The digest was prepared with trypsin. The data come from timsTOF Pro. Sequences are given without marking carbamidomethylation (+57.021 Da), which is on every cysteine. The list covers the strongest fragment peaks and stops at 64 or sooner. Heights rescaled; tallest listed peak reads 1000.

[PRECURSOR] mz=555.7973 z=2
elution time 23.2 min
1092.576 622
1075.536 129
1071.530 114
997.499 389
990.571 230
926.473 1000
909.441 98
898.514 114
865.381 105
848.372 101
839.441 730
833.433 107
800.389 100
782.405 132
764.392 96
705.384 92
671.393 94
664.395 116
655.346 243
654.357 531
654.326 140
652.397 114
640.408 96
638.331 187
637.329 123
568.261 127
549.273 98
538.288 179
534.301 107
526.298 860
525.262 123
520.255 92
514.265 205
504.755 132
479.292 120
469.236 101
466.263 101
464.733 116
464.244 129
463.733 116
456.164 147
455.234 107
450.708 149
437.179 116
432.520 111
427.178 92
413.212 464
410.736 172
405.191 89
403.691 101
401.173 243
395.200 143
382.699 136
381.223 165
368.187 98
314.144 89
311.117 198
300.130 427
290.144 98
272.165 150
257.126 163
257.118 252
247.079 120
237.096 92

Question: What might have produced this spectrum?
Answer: LASGQQLISHG (0.99)

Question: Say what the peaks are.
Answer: int(QQ) at 257.126; b3 at 272.165; y3 at 300.130; int(GQQ) at 314.144; y7-H2O^2 at 382.699; y4-H2O at 395.200; y4 at 413.212; y9-NH3^2 at 455.234; y9^2 at 463.733; y5 at 526.298; y6-NH3 at 637.329; y6 at 654.357; y7-H2O at 764.392; y7 at 782.405; y8 at 839.441; b9 at 898.514; y9-NH3 at 909.441; y9 at 926.473; y10 at 997.499